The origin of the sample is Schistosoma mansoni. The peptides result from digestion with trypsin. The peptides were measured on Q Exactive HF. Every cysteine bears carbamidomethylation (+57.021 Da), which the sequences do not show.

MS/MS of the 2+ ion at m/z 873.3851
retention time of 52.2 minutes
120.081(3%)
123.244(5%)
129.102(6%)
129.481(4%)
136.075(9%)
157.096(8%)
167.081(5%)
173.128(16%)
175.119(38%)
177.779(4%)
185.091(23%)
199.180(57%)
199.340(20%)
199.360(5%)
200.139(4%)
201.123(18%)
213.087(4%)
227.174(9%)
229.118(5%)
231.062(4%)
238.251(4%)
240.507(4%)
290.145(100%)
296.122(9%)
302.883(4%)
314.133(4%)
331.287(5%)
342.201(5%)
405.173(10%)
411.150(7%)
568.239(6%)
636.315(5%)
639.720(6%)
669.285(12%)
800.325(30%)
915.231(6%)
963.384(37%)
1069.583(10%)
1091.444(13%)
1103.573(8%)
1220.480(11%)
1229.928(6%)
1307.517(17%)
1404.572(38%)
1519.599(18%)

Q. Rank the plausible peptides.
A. IIDPSEQYMTYN(+0.98)DR (prob. 0.99)

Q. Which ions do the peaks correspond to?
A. Imm-Y (136.075) | int PS-CO (157.096) | int PS-H2O (167.081) | y1 (175.119) | int PS (185.091) | a2 (199.180) | int ID-CO (201.123) | int DP (213.087) | b2 (227.174) | int ID (229.118) | int N(+0.98)D (231.062) | y2 (290.145) | int PSE-H2O (296.122) | int PSE (314.133) | b3 (342.201) | y3 (405.173) | y4 (568.239) | y5 (669.285) | y6 (800.325) | y7 (963.384) | y8 (1091.444) | y9 (1220.480) | y10 (1307.517) | y11 (1404.572) | y12 (1519.599)

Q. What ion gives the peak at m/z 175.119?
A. m/z 175.119 is due to y1, that is, the last residue (R), charge 1+.

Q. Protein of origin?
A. Putative four and A half lim domains (A0A3Q0KCF3), residues 72 to 85.